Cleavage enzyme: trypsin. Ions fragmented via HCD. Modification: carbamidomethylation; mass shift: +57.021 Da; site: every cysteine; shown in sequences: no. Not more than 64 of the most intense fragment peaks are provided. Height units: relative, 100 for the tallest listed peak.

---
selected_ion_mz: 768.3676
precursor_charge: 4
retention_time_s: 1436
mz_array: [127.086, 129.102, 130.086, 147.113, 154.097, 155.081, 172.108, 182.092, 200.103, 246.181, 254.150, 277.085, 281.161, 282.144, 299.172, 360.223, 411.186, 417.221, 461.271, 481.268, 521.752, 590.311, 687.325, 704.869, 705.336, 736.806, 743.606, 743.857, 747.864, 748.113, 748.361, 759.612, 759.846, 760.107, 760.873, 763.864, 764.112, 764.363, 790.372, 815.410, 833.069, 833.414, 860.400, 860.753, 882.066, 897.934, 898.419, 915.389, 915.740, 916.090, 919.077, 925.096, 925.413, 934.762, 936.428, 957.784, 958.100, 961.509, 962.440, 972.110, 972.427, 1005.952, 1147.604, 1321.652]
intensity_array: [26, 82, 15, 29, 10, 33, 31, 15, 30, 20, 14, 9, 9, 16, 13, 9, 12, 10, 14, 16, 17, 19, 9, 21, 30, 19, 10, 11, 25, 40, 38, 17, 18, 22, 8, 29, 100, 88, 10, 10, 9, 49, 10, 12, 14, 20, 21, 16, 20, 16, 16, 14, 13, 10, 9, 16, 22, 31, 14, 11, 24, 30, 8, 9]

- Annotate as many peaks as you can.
  129.102  y1-H2O
130.086  y1-NH3
147.113  y1
172.108  a2
182.092  b2-H2O
200.103  b2
246.181  y2
277.085  int. EM(+15.99)
281.161  b3-H2O
282.144  b3-NH3
299.172  b3
360.223  y3
411.186  b4-NH3
417.221  y7^2+
461.271  y4
481.268  y8^2+
521.752  b9-H2O^2+
590.311  y5
687.325  y6-H2O
704.869  y13^2+
705.336  y6
763.864  precursor-H2O^4+
764.112  precursor-NH3^4+
764.363  precursor-NH3^4+ isotope
833.414  y15^2+
897.934  y16^2+
915.389  b8-NH3
957.784  y25^3+

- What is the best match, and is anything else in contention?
  QAVEM(+15.99)KNDKSEEEQSSSSVKKDETNVK (very high, 99%)

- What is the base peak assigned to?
  m/z 764.112 is labelled precursor-NH3^4+, which refers to the whole peptide after loss of ammonia.

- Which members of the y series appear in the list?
  y1, y2, y3, y4, y5, y6, y7, y8, y13, y15, y16 and y25.